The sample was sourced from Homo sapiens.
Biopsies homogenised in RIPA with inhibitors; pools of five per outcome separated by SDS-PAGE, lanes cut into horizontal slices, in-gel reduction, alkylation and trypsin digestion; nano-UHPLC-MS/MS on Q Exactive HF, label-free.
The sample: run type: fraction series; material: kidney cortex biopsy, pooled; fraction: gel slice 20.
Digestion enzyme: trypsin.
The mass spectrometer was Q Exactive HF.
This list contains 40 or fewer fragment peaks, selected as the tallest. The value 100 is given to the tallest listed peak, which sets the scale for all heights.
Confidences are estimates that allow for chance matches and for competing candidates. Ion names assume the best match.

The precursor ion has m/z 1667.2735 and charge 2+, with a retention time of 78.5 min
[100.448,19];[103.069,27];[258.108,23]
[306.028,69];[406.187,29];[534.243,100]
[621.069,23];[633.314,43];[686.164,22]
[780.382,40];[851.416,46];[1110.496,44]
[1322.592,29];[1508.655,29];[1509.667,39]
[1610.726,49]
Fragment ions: 406.187 is y3 +C[Carbamidomethyl]AR | 534.243 is y4 +Q | 633.314 is y5 +V | 780.382 is y6 +F | 851.416 is y7 +A | 1322.592 is y11 | 1508.655 is y13 +GE | 1110.496 is b9 | 258.108 is internal-QE | 1509.667 is y13 13C
Ranked matches:
1) FAQENELMFLETSALTGENVEEAFVQC[Carbamidomethyl]AR [90%]
Chemical formula: C144H221N37O50S2
Monoisotopic mass: 3332.5329 Da
Matched intensity: 67%
Bond coverage: 8 of 28
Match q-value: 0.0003
Protein match: Ras-related protein Rab-4A (RAB4A, P20338)
Neutral mass: 3332.532 Da